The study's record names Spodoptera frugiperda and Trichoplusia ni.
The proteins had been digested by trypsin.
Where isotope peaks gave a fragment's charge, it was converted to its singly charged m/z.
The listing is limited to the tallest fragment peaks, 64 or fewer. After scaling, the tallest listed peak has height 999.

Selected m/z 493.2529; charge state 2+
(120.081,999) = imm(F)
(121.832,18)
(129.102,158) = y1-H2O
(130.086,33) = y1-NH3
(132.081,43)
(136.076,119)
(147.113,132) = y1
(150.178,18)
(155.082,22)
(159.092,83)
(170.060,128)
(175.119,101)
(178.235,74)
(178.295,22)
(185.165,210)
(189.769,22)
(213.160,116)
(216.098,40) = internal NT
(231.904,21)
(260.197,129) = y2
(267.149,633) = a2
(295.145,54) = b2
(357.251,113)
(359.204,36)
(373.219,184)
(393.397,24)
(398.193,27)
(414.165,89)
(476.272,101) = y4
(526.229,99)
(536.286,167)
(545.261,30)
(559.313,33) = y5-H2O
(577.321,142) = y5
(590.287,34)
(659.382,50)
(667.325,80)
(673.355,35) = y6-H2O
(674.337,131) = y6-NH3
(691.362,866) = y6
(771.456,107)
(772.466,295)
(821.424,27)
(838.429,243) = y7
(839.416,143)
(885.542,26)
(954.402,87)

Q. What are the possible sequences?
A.
* FFNTSELK	0.99

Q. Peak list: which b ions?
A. b2.